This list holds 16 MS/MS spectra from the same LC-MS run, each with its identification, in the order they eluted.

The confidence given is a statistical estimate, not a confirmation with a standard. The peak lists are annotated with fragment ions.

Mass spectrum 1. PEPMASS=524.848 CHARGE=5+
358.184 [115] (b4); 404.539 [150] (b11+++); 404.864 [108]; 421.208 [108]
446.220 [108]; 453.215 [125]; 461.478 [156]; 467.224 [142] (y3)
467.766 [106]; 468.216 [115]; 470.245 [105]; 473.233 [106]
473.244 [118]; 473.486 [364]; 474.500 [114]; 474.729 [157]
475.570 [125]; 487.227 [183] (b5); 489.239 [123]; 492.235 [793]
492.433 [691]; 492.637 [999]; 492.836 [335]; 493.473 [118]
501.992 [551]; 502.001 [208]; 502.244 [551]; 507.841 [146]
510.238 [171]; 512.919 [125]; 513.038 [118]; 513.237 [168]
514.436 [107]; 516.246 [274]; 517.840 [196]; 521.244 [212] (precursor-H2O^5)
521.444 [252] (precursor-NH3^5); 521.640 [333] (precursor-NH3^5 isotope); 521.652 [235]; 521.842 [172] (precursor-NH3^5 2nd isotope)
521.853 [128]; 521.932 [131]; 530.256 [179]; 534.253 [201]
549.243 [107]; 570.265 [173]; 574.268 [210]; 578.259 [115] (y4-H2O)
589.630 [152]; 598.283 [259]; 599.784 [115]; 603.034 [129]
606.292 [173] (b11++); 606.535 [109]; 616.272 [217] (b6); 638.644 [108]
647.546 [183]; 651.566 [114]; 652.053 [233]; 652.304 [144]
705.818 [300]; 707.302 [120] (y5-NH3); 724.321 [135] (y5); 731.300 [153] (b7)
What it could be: {"GRGSEEDRAPRPRSEESQEREY": "90%"}
Modified residues: none | Calculated mass: 2619.2022 Da | Protein match: Secretogranin-1 (Chgb, P16014) | Measured neutral mass: 2619.204 Da | Order taken from the database: G1-S4, R8-R11, P12-S17, Q18-E19, R20-Y22

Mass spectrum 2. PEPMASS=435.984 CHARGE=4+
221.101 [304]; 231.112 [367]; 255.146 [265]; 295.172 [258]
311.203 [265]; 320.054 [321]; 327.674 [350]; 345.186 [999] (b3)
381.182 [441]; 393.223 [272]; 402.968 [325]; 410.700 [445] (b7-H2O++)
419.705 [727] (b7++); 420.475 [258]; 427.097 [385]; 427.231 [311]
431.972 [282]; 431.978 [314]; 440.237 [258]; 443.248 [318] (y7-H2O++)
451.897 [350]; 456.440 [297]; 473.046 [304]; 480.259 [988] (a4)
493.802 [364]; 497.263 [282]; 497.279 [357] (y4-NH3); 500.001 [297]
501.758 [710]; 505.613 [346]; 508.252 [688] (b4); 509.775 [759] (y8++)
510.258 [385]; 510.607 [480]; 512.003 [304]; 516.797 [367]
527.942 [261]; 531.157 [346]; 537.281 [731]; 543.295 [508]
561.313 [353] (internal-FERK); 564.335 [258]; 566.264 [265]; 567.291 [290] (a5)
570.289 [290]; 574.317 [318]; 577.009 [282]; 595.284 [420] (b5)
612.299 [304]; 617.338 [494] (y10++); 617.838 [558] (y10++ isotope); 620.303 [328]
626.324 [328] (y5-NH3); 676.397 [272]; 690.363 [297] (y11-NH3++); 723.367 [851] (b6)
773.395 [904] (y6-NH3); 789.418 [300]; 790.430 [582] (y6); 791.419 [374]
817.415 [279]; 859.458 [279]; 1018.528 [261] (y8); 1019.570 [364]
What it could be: {"SRTYSKDLFERKPN": "90%"}
Modified residues: none | Calculated mass: 1739.8955 Da | Protein match: Receptor-type tyrosine-protein phosphatase N2 (Ptprn2, P80560) | Measured neutral mass: 1739.907 Da | Order taken from the database: S1-T3, F9-N14

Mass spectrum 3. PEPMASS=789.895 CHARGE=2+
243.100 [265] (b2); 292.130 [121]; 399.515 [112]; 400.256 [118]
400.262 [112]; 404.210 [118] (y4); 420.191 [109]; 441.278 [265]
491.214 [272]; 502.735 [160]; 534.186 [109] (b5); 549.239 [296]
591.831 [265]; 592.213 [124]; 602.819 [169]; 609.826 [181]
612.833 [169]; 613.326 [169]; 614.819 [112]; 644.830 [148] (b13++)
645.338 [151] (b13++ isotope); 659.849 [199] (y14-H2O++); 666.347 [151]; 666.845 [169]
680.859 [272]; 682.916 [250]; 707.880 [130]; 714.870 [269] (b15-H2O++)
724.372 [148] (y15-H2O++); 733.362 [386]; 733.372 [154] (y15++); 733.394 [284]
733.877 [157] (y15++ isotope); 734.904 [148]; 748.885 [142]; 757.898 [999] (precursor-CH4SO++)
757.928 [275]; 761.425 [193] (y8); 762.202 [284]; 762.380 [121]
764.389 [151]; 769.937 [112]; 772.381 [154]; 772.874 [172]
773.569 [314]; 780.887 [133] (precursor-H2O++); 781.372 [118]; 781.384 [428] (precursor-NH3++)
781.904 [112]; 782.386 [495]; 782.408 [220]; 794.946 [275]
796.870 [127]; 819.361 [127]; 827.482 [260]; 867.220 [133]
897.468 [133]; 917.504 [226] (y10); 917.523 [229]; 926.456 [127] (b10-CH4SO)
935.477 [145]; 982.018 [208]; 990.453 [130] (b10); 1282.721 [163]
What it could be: {"(+42.01)-AEM(+15.99)GSKGVTAGKIASN": "99%"}
Modified residues: acetylation on the N-terminus and oxidation on M3 | Calculated mass: 1577.7719 Da | Protein match: Myc box-dependent-interacting protein 1 (Bin1, O08539) | Measured neutral mass: 1577.775 Da | Order taken from the database: M3-S5, G7-V8, T9-A10, G11-K12, A14-N16

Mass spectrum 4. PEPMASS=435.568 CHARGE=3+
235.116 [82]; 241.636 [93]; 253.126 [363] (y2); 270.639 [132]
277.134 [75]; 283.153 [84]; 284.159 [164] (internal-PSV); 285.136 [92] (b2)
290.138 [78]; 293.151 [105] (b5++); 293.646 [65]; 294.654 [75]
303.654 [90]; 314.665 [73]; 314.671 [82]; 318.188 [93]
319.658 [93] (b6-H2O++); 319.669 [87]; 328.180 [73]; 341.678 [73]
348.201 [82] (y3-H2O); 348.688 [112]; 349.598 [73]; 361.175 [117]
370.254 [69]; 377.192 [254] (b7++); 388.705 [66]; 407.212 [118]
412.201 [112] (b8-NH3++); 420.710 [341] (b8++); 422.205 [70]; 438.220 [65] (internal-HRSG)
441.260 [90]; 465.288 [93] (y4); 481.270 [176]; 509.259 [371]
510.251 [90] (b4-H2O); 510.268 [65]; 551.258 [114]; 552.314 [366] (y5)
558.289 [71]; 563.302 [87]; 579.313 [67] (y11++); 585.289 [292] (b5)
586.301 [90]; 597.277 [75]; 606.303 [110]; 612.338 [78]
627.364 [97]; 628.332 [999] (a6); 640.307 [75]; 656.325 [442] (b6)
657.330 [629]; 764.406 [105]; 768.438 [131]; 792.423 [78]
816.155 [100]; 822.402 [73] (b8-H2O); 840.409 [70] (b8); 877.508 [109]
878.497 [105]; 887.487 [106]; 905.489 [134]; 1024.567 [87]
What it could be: {"FHRSGAPSVLPH": "99%"}
Modified residues: none | Calculated mass: 1303.6786 Da | Protein match: Calcium/calmodulin-dependent protein kinase type II subunit alpha (Camk2a, P11798) | Measured neutral mass: 1303.682 Da | Order taken from the database: R3-G5, V9-L10, P11-H12

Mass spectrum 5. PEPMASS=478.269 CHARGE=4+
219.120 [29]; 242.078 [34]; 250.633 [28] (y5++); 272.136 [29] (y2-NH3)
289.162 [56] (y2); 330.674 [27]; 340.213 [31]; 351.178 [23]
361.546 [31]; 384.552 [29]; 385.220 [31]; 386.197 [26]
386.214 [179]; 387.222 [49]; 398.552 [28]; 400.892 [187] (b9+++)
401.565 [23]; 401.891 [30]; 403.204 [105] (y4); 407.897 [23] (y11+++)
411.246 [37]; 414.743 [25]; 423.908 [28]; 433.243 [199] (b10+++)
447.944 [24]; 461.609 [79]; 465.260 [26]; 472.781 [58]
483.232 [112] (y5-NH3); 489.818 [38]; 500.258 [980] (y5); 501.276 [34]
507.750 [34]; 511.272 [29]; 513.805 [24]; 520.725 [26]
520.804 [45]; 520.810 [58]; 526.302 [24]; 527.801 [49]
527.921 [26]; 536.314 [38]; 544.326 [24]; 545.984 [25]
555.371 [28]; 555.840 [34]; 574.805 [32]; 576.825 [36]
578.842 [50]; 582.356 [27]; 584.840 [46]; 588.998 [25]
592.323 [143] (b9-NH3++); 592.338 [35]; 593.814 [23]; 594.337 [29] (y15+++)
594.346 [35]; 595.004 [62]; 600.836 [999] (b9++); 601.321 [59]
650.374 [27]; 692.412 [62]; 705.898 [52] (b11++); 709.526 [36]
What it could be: {"(+42.01)-SQFKRQRINPLPGGRN": "90%"}
Modified residues: acetylation on the N-terminus | Calculated mass: 1909.0395 Da | Protein match: Cell cycle and apoptosis regulator protein 2 (Ccar2, Q8VDP4) | Measured neutral mass: 1909.047 Da | Order taken from the database: Q2-R5, Q6-N9, R15-N16

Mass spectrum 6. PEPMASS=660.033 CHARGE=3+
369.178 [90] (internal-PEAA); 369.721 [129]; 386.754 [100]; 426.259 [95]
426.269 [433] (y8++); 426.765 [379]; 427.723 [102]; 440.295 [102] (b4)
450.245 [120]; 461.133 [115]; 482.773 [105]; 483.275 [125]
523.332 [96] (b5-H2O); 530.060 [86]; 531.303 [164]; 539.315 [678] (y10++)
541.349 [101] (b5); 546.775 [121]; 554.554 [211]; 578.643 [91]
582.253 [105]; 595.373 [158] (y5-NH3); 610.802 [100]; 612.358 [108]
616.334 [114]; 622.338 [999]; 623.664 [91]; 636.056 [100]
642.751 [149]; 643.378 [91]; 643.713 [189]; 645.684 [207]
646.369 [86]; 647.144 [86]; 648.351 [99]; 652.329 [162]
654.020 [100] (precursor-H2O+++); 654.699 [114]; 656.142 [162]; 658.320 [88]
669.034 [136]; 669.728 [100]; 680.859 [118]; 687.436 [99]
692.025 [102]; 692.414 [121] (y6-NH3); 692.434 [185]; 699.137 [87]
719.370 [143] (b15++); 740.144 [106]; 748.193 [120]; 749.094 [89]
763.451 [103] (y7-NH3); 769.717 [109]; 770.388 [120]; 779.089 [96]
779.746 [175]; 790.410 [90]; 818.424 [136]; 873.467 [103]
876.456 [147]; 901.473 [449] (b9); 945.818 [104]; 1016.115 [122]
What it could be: {"GRILTGSSEPEAAPAPRRL": "90%"}
Modified residues: none | Calculated mass: 1977.0756 Da | Protein match: ProSAAS (Pcsk1n, Q9QXV0) | Measured neutral mass: 1977.077 Da | Order taken from the database: G1-L4, G6-E9, P10-E11, A12-A15, P16-L19

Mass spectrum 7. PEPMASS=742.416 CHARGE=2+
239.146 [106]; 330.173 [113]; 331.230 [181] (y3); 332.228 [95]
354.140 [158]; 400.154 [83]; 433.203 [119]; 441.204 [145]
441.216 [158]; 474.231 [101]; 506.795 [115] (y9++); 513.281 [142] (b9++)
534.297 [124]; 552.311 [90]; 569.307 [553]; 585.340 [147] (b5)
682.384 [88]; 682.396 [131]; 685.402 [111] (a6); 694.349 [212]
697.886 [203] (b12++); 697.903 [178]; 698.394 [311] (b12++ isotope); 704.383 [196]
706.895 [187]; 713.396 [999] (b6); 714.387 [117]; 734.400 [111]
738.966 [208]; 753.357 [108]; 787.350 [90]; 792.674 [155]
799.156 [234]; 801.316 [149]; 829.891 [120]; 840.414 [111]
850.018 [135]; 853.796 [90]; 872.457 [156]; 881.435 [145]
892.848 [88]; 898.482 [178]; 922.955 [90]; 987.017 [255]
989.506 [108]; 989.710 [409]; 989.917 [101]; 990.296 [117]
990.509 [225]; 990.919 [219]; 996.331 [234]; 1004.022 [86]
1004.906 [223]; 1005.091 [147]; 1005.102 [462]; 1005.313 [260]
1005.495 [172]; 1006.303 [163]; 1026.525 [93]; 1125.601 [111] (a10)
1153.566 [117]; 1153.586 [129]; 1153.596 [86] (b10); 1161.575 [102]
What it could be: {"(+42.01)-SRSVLQPSQQKLA": "95%"}
Modified residues: acetylation on the N-terminus | Calculated mass: 1482.8154 Da | Protein match: Nck-associated protein 1 (Nckap1, P28660) | Measured neutral mass: 1482.817 Da | Order taken from the database: S1-V4, P7-Q9, K11-L12

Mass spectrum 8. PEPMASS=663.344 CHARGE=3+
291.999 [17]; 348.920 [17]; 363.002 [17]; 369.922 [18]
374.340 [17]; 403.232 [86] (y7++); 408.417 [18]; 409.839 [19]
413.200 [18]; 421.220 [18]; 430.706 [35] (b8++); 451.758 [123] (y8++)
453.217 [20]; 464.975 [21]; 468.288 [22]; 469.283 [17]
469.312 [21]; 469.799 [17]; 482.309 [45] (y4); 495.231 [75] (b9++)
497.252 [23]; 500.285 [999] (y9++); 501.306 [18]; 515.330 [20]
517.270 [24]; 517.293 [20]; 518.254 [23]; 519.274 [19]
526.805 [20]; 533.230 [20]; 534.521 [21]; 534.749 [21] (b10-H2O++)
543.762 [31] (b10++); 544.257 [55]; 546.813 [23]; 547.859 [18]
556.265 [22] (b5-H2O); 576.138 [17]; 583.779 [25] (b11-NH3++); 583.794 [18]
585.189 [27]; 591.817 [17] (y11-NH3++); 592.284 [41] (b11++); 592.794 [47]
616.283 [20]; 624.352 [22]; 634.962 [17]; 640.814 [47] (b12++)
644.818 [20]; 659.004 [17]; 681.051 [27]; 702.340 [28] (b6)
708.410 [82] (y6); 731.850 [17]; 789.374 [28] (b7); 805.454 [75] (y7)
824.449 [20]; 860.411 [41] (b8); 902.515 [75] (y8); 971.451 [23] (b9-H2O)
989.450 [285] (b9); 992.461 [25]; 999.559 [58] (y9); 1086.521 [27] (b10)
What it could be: {"SKQETQSAEPPPPEPPRI": "90%"}
Modified residues: none | Calculated mass: 1987.0011 Da | Protein match: CD99 antigen-like protein 2 (Cd99l2, Q8BIF0) | Measured neutral mass: 1987.010 Da | Order taken from the database: S1-Q6, P13-E14, P15-I18

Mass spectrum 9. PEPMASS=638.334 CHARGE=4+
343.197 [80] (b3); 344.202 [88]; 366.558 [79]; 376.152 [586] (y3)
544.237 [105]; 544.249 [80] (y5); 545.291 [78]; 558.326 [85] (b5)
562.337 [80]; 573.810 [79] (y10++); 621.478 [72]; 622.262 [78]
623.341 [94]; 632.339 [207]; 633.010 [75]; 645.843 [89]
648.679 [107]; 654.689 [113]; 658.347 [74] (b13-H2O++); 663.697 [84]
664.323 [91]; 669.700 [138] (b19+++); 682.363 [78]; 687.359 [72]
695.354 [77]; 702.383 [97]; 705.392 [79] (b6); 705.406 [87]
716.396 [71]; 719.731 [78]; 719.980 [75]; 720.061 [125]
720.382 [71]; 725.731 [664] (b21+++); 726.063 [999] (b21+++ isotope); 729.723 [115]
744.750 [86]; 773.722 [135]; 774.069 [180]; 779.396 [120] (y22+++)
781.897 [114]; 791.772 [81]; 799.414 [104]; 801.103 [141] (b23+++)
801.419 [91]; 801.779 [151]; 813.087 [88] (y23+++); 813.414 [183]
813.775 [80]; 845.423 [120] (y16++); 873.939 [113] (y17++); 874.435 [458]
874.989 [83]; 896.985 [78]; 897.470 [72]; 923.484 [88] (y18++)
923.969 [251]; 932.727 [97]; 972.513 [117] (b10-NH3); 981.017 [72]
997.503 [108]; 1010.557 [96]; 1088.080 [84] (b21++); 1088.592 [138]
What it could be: {"LTQSKFVGGAENTAHPRVIPAPEM": "90%"}
Modified residues: none | Calculated mass: 2549.3060 Da | Protein match: Insulin-like growth factor-binding protein 5 (Igfbp5, Q07079) | Measured neutral mass: 2549.307 Da | Order taken from the database: S4-K5, G9-A14, H15-I19, P20-A21, P22-E23

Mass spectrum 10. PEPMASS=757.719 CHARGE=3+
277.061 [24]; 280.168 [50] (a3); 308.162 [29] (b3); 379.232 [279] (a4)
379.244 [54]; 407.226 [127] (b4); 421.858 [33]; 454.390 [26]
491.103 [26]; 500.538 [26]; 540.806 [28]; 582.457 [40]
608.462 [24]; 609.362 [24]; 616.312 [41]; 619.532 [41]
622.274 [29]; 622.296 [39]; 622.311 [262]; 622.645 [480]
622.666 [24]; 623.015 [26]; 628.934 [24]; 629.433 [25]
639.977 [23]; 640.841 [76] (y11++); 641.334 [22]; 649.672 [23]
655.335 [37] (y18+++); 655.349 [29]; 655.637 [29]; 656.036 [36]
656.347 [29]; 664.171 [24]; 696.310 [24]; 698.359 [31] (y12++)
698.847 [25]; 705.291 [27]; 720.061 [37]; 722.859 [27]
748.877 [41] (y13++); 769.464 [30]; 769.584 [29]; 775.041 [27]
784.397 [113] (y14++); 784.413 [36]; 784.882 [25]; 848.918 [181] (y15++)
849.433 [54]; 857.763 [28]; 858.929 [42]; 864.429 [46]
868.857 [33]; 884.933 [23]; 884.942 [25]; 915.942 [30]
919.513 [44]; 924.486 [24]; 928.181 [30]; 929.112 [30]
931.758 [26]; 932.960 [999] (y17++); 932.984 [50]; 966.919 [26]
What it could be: {"(-17.03)-QPVVPAEATDPVEQRAQEAPR": "90%"}
Modified residues: cyclisation to pyroglutamate on the N-terminus | Calculated mass: 2270.1291 Da | Protein match: Cholecystokinin (Cck, P09240) | Measured neutral mass: 2270.135 Da | Order taken from the database: Q1-V3, P5-A6, P11-R21

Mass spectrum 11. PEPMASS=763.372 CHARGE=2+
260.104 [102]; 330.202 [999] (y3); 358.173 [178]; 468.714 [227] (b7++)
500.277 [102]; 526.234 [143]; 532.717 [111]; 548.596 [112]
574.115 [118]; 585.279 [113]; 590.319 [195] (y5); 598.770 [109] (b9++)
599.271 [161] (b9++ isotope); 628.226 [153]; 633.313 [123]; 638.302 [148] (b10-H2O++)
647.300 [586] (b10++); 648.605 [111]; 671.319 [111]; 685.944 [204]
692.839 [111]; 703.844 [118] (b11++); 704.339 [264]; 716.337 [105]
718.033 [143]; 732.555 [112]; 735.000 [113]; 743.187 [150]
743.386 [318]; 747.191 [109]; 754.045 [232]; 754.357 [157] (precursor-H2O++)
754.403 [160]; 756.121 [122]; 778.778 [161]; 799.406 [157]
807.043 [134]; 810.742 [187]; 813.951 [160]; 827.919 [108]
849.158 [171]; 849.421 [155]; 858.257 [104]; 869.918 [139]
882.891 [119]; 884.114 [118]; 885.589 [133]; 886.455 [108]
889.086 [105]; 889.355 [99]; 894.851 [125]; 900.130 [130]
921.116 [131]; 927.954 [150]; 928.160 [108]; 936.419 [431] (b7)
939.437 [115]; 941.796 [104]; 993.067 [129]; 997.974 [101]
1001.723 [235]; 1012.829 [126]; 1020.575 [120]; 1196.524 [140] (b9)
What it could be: {"FPDRQYEPYPIT": "90%"}
Modified residues: none | Calculated mass: 1524.7249 Da | Protein match: Secretogranin-1 (Chgb, P16014) | Measured neutral mass: 1524.729 Da | Order taken from the database: F1-E7, P8-Y9

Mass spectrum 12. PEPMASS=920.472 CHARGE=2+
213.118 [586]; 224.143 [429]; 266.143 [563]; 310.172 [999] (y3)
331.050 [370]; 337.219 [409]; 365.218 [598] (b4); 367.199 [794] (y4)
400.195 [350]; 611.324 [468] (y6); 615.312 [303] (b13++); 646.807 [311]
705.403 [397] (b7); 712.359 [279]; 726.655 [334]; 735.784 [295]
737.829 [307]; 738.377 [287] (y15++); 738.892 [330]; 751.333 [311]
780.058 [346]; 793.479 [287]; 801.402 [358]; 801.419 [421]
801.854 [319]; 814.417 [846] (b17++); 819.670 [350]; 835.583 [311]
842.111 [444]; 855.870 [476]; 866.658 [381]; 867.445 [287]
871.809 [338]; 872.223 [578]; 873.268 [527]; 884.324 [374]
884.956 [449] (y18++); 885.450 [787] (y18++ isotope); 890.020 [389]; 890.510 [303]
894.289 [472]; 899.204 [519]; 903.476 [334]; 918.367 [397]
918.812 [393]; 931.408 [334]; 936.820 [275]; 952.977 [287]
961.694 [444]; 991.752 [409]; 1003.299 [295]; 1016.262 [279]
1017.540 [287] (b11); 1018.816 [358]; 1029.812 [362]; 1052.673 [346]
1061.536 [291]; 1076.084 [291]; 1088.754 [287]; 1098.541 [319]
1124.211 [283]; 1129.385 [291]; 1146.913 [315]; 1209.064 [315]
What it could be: {"APPVPSRPGASPDPFGPPP": "90%"}
Modified residues: none | Calculated mass: 1838.9315 Da | Protein match: Dynamin-1 (Dnm1, P39053) | Measured neutral mass: 1838.929 Da | Order taken from the database: P2-V4, P5-R7, P8-S11, P12-D13, P14-F15

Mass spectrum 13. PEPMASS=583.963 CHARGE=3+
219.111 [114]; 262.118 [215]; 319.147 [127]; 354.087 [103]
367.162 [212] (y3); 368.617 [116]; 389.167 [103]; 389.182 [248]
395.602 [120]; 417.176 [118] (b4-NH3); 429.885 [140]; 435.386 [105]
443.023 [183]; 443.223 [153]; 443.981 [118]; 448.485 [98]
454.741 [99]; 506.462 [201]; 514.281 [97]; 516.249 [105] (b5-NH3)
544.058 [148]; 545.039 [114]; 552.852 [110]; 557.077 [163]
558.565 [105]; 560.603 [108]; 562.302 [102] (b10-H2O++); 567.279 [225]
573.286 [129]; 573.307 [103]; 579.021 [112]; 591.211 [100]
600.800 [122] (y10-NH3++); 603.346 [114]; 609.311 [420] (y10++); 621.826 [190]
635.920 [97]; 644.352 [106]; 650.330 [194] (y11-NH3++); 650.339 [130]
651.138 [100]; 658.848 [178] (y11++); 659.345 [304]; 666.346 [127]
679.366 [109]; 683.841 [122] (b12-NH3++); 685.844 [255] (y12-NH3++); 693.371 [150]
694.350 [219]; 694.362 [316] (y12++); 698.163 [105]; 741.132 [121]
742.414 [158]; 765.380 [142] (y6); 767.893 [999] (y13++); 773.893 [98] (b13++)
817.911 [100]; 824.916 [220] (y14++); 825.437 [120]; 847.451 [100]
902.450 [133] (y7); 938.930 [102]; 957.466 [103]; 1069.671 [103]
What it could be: {"TNFAVLMAHREIYQG": "99%"}
Modified residues: none | Calculated mass: 1748.8668 Da | Protein match: Adhesion G protein-coupled receptor L1 (Adgrl1, Q80TR1) | Measured neutral mass: 1748.867 Da | Order taken from the database: L6-A8, R10-I12, Q14-G15

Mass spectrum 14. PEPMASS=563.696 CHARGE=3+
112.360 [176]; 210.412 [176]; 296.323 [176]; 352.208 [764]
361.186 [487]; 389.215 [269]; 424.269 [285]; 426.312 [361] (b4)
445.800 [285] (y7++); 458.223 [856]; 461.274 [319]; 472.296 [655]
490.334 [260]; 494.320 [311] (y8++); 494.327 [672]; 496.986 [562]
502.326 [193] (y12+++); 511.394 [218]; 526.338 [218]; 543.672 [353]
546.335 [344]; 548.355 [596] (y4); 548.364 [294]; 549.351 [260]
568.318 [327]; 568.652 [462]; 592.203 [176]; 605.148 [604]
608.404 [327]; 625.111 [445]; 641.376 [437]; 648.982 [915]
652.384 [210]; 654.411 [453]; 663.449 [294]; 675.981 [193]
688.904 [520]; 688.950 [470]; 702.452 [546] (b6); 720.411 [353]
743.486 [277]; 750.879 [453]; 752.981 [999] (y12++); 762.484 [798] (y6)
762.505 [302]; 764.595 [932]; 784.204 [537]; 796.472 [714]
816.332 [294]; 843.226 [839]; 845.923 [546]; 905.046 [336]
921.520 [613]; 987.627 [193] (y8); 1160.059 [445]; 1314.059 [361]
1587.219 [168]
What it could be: {"ALKILYPKTLFLLR": "99%"}
Modified residues: none | Calculated mass: 1688.0753 Da | Protein match: Protein phosphatase 3 catalytic subunit alpha (Ppp3ca, P63328) | Measured neutral mass: 1688.066 Da | Order taken from the database: A1-L2, K3-I4, L5-Y6, T9-L10, F11-R14

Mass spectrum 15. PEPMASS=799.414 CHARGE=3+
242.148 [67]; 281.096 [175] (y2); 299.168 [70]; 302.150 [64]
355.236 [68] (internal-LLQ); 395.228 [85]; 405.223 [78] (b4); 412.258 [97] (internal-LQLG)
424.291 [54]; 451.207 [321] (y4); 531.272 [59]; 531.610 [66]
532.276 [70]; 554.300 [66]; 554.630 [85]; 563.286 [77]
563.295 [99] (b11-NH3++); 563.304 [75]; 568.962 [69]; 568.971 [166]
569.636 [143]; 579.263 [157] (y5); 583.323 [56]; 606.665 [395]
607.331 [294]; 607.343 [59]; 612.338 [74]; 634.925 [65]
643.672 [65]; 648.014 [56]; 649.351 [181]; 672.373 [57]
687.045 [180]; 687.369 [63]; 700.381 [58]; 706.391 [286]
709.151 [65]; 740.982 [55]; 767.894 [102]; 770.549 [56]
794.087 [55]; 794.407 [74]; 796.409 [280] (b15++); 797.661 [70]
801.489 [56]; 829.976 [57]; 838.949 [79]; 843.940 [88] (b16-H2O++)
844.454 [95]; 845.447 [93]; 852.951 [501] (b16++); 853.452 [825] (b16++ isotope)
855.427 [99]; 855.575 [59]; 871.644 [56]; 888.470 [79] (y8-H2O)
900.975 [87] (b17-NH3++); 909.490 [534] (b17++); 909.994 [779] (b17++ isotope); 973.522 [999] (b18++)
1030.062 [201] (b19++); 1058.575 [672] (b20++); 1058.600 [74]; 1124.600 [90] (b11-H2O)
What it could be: {"AVPHPNVKPMAYANTLLQLGMM": "90%"}
Modified residues: none | Calculated mass: 2395.2215 Da | Protein match: Serine/threonine-protein phosphatase 5 (Ppp5c, Q60676) | Measured neutral mass: 2395.220 Da | Order taken from the database: A1-H4, P5-T15

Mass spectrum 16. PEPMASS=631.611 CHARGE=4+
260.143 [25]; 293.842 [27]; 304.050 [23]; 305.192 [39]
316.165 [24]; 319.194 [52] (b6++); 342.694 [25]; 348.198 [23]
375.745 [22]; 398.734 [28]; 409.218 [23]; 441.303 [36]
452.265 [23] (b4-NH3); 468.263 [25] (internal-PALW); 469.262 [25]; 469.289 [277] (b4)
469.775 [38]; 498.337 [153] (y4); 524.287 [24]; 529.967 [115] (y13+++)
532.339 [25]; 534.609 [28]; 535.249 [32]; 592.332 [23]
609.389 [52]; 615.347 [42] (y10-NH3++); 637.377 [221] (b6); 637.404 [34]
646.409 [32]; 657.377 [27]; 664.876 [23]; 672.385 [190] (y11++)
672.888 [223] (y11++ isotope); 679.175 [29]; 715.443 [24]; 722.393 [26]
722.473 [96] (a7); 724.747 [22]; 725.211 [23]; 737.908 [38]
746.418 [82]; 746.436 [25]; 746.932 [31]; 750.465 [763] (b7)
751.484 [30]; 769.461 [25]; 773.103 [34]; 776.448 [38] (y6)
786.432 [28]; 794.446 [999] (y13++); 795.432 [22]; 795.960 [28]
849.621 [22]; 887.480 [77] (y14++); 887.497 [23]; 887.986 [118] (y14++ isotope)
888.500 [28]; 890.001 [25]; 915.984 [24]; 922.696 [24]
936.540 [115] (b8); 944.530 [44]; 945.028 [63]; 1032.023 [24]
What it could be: {"ARLQPALWPFPRSVQMFPRLL": "90%"}
Modified residues: none | Calculated mass: 2522.4097 Da | Protein match: Beta-hexosaminidase subunit beta (Hexb, P20060) | Measured neutral mass: 2522.415 Da | Order taken from the database: A1-Q4, P5-A6, P9-F10, P11-Q15, M16-F17, P18-L21

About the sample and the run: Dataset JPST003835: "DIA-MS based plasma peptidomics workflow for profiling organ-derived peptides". The sample was taken from Mus musculus. Conditions of this sample: material: hippocampus; extract: endogenous peptide extract. Digestion protocol: none (no protease). Acquired on timsTOF HT.